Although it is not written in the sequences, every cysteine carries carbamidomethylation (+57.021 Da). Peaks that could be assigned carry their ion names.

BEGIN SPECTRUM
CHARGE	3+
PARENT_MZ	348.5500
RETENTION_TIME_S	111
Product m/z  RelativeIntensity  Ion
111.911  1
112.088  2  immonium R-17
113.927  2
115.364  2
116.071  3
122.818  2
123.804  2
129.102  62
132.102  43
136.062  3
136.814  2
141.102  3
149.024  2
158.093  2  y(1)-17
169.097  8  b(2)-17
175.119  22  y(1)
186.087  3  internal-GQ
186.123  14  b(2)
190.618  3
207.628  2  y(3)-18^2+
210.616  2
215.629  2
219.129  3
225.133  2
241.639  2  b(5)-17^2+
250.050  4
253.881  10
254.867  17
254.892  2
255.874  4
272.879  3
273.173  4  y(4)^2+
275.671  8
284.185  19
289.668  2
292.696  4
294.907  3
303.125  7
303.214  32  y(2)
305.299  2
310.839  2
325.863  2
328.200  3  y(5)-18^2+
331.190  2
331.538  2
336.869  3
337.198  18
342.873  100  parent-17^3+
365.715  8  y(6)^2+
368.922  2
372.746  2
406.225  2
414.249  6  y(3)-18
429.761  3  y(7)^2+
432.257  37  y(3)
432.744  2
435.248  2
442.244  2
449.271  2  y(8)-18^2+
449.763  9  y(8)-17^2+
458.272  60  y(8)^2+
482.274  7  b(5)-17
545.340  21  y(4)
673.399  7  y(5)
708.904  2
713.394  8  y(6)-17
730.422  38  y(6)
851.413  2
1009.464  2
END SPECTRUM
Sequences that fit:
1) KGKGQIEKR, probability 99%
PTMs: none
Molecular formula: C44H82N16O13
Calculated monoisotopic mass: 1042.6247 Da
Explained intensity: 59%
Precursor neutral mass: 1042.628 Da
Residues whose order the peaks leave open: none

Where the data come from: Organism: Homo sapiens. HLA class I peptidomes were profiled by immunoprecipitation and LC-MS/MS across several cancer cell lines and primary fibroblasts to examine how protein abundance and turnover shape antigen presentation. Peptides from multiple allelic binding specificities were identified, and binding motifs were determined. Sample conditions: strain: HCC1143; material: cells; extract: HLA class I bound peptides (immunoprecipitation); method: Q Exactive. The fragments were produced by HCD.